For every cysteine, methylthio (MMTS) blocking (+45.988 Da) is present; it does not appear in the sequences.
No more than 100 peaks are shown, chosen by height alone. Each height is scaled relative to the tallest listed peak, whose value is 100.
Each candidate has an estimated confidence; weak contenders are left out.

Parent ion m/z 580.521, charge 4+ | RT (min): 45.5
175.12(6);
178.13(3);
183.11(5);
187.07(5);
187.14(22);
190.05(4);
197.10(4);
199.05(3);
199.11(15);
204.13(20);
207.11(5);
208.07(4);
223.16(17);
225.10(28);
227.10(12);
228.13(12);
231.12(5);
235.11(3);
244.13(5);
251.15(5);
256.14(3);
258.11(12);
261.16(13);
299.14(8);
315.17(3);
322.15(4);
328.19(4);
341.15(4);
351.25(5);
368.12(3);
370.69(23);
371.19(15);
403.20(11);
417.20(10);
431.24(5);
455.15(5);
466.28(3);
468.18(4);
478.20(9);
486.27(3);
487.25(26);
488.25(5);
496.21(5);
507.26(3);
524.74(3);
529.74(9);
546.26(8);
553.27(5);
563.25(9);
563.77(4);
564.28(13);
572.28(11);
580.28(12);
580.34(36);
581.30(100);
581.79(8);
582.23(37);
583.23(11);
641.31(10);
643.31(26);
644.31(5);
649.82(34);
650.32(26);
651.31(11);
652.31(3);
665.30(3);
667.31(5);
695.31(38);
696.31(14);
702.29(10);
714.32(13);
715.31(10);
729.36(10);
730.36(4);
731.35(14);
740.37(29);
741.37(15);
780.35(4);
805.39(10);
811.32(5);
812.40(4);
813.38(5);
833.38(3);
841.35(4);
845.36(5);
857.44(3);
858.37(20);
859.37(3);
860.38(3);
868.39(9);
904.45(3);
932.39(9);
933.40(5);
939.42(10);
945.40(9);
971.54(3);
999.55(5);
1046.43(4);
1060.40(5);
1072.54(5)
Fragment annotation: y2 +NK = 261.16; y4 +PE = 487.25; y4^2 = 244.13; y7 +NQK = 857.44; y9 +NT = 1072.54; y11^2 +PE = 649.82; y12^2 +Y = 731.35; b2 +SH = 225.10; b4 +EN = 468.18; b5 +N = 582.23; b6 +L = 695.31; b7 +Y = 858.37; y11-NH3^2 = 641.31; b7-NH3 = 841.35; a2 = 197.10; a6 = 667.31; PEN internal = 341.15; y4+i = 488.25; b5+i = 583.23; y11^2+i = 650.32; b6+i = 696.31; b7+i = 859.37; b7+2i = 860.38
Putative peptide: SHENNLYYPENTNQKPENK
Chance of being right: 99%
Modified residues: none | Elemental formula: C99H147N29O36 | Calculated mass: 2318.0564 Da | Matched intensity: 30% | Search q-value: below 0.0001 | From protein: Intermembrane lipid transfer protein VPS13 (VPS13, Q07878) | Measured neutral mass: 2318.055 Da | Stretches of unproven order: S1-H2, E3-N4, P9-E10, N11-T12, N13-K15, P16-E17, N18-K19

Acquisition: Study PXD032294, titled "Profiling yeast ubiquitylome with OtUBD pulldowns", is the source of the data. The sample derives from Saccharomyces cerevisiae. Sample conditions: material: whole cell lysate, affinity pulldown eluate; medium: YPD; time: mid-exponential phase. Cleavage enzyme: trypsin. Note that the instrument was Q Exactive.